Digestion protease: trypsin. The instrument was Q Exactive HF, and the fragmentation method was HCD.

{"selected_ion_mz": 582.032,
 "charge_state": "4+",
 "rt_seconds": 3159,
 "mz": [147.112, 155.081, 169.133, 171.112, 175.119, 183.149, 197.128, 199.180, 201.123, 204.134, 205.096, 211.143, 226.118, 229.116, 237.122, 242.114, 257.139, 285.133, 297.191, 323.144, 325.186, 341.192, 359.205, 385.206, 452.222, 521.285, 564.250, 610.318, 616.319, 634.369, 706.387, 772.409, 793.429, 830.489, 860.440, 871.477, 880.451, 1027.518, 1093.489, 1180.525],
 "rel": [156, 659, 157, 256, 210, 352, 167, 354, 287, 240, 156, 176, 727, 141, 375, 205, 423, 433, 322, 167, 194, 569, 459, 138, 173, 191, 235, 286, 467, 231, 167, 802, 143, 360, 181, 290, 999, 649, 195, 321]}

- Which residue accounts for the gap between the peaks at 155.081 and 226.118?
  Gap: 71.037 | Match: alanine (A) | Residue mass: 71.037

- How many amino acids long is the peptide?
  Length: 22 residues.

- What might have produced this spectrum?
  GPAVGIDLGTTYSC(cys)VGVFQHGK (probable, 90%)

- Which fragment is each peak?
  y7 772.409 | b3 226.118 | b2 155.081 | y3 341.192 | y5 616.319 | a4 297.191 | y10 1180.525 | y8 871.477 | b7 610.318 | y2 204.134 | y9 1093.489 | b4 325.186 | y4-NH3 452.222 | internal QHG 323.144 | y1 147.112 | internal VGID 385.206

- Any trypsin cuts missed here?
  No.

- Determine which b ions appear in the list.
  b2, b3, b4 and b7.

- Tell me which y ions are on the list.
  y1, y2, y3, y5, y7, y8, y9 and y10.

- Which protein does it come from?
  Heat shock cognate 71 kDa protein (HSPA8, P11142), residues 4 to 25.